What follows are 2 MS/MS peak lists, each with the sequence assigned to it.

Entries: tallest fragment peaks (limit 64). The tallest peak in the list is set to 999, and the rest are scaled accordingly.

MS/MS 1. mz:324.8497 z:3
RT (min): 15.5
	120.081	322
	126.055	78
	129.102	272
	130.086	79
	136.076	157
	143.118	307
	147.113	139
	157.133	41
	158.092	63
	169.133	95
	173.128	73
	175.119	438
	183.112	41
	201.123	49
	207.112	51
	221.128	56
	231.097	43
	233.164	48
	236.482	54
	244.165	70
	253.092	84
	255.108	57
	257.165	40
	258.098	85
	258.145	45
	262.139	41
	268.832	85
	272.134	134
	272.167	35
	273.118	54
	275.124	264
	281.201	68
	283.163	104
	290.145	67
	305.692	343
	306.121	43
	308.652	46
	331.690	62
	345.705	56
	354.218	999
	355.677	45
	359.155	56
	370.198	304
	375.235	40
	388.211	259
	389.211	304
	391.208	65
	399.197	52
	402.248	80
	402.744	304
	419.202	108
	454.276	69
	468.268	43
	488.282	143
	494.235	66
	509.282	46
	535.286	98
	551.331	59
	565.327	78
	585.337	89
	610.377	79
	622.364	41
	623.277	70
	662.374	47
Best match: HHIPVVDR
Certainty: 0.99
Modifications: none
Calculated monoisotopic mass: 971.5301 Da
Matched intensity: 27%
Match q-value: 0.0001
Precursor neutral mass: 971.527 Da
What each peak is: 158.092 (y1-NH3), 175.119 (y1), 272.134 (y2-H2O), 273.118 (y2-NH3), 275.124 (b2), 290.145 (y2), 370.198 (b3-H2O), 388.211 (b3), 389.211 (y3), 488.282 (y4), 585.337 (y5)

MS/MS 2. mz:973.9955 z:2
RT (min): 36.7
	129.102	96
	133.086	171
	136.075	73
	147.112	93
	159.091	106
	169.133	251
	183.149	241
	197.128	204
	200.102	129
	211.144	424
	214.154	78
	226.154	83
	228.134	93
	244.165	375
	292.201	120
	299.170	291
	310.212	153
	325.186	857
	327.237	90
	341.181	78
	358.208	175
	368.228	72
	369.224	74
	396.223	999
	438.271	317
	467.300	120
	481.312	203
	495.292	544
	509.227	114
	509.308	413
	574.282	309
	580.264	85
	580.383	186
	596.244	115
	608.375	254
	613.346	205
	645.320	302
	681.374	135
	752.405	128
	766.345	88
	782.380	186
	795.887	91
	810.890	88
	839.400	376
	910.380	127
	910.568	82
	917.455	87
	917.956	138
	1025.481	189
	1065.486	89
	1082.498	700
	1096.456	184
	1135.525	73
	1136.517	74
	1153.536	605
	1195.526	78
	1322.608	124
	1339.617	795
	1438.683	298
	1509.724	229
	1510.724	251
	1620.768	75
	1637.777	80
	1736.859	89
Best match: IPVQAVWAGWGHASENPK
Certainty: 0.99
Modifications: none
Calculated monoisotopic mass: 1945.9799 Da
Matched intensity: 84%
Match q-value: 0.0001
Precursor neutral mass: 1945.976 Da
What each peak is: 129.102 (y1-H2O), 147.112 (y1), 159.091 (imm(W)), 169.133 (internal PV-CO), 183.149 (a2), 197.128 (internal PV), 200.102 (internal QA), 211.144 (b2), 226.154 (y2-H2O), 228.134 (internal VQ), 244.165 (y2), 292.201 (b3-H2O), 299.170 (internal VQA), 310.212 (b3), 325.186 (internal PVQ), 341.181 (y3-NH3), 358.208 (y3), 396.223 (internal PVQA), 438.271 (b4), 481.312 (a5), 495.292 (internal PVQAV), 509.308 (b5), 574.282 (y5), 580.383 (a6), 608.375 (b6), 645.320 (y6), 681.374 (internal PVQAVW), 782.380 (y7), 839.400 (y8), 917.455 (y17^2+), 917.956 (y17^2+ 13C), 1025.481 (y9), 1082.498 (y10), 1135.525 (y11-H2O), 1136.517 (y11-NH3), 1153.536 (y11), 1339.617 (y12), 1438.683 (y13), 1509.724 (y14), 1510.724 (y14 13C), 1620.768 (y15-NH3), 1637.777 (y15), 1736.859 (y16)

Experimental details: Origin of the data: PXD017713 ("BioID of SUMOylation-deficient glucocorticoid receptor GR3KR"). The material is from Homo sapiens. Digested with trypsin. MS2 spectra: HCD, acquired on LTQ Orbitrap Elite.